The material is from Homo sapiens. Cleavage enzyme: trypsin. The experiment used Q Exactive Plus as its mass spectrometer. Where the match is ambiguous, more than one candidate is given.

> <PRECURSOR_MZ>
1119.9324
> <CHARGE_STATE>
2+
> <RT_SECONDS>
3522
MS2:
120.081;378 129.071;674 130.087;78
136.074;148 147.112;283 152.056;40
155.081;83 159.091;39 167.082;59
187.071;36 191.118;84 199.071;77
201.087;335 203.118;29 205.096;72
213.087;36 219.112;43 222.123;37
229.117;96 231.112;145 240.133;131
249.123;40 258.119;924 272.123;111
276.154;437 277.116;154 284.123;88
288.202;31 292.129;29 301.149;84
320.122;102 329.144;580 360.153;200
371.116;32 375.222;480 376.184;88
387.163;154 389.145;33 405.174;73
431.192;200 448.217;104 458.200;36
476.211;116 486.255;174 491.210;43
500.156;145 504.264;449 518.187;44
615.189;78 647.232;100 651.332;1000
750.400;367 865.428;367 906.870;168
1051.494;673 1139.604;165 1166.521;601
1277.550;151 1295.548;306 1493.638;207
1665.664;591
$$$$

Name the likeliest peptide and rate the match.
GAEAFGDS[Phospho]EEDGEDVFEVEK 99%

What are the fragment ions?
120.081: F immonium, 130.087: y1-17, 147.112: y1, 187.071: GE internal, 191.118: AF-28 internal, 201.087: AE internal, 205.096: FG internal, 219.112: AF internal, 229.117: EV internal, 249.123: FE-28 internal, 272.123: AEA internal, 276.154: y2, 277.116: FE internal, 301.149: a4, 320.122: FGD internal, 329.144: b4, 375.222: y3, 376.184: VFE internal, 405.174: EAFG internal, 448.217: a5, 458.200: b5-18, 476.211: b5, 486.255: y4-18, 491.210: EDVF internal, 504.264: y4, 651.332: y5, 750.400: y6, 865.428: y7, 906.870: y16-98^2+, 1051.494: y9, 1166.521: y10, 1277.550: y11-18, 1295.548: y11, 1665.664: y15-98

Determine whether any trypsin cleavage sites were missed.
No.

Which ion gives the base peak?
The ion y5 accounts for m/z 651.332: the last 5 residues (FEVEK), charge 1+.

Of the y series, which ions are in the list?
y1, y2, y3, y4, y5, y6, y7, y9, y10 and y11.

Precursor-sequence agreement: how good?
Calculated m/z 1119.9336 implies an error of -1.0 ppm.